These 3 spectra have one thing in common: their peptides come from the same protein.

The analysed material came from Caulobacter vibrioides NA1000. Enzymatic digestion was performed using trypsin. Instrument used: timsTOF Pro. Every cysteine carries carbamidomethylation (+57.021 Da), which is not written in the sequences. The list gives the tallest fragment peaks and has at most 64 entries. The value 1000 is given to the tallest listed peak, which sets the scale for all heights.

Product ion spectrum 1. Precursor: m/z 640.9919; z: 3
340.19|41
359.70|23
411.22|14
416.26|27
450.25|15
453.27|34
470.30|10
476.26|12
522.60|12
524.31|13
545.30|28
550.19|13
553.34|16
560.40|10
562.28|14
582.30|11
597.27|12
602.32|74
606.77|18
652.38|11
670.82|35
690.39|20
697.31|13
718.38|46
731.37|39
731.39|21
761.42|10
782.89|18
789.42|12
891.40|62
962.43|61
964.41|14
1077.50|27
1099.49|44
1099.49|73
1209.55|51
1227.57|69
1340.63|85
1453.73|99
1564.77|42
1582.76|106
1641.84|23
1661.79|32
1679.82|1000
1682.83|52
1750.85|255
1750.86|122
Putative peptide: AVAPELIQHACEGEGLAR
Probability: 99%
Other contenders: none found
What each peak is: y4 at 416.26, y5 +E at 545.30, y6 +G at 602.32, y7 +E at 731.37, y8 +C at 891.40, y9 +A at 962.43, y10 +H at 1099.49, y11 +Q at 1227.57, y12 +I at 1340.63, y12^2 at 670.82, y13 +L at 1453.73, y14 +E at 1582.76, y15 +P at 1679.82, y16 +A at 1750.85, y11-H2O at 1209.55, y14-H2O at 1564.77, y14-H2O^2 at 782.89, y15-H2O at 1661.79, int PEL at 340.19, int APEL at 411.22, int IQHA at 450.25, int PELI at 453.27, int PELIQH at 718.38

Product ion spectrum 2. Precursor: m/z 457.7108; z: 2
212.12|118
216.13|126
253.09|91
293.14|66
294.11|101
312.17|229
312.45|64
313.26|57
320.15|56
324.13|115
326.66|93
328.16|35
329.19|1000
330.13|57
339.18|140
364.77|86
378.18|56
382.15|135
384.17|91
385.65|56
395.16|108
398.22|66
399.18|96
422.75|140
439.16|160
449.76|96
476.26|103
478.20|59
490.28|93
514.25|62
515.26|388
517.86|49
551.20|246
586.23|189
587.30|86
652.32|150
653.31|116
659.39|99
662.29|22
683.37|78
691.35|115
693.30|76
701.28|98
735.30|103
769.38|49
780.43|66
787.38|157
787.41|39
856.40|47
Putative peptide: FDHADPGR
Probability: 99%
Other contenders: none found
What each peak is: y3 +PGR at 329.19, y5 +AD at 515.26, y6 +H at 652.32, y6^2 at 326.66, y7^2 +D at 384.17, b5 at 586.23, y3-NH3 at 312.17, b3-H2O at 382.15, int DHA at 324.13, int DHAD at 439.16

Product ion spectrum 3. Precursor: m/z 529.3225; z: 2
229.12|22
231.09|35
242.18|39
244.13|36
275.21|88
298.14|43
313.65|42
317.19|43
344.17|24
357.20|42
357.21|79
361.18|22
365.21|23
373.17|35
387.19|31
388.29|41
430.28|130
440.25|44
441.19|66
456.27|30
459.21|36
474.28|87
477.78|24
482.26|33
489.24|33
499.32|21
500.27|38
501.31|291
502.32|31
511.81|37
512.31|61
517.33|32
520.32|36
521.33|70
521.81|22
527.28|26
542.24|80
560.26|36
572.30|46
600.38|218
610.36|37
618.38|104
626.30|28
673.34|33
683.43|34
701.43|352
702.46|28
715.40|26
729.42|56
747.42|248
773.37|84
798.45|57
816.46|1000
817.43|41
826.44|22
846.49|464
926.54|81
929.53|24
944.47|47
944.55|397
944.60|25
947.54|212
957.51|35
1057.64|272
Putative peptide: LKDTVALAAR
Probability: 99%
Other contenders: none found
What each peak is: y3 +AAR at 317.19, y4 +L at 430.28, y5 +A at 501.31, y6 +V at 600.38, y7 +T at 701.43, y8 +D at 816.46, y9 +K at 944.55, b2 +LK at 242.18, b3 +D at 357.21, y7-H2O at 683.43, y8-H2O at 798.45, y9-H2O at 926.54, b4-H2O at 440.25, b6-H2O at 610.36, p-H2O^2 at 520.32, p at 1057.64, int DTVA at 387.19
Probable second peptide in the scan: LAVFHQDAR/2 at m/z 528.78, with y3 at 361.18, y4 at 489.24, y5 at 626.30, y6 at 773.37

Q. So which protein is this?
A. Lipid-A-disaccharide synthase (lpxB, A0A0H3C7X4).

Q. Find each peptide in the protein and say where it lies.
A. LKDTVALAAR (82-91), FDHADPGR (178-185), AVAPELIQHACEGEGLAR (326-343).

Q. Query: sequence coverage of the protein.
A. 9% coverage, from 36 of 398 residues.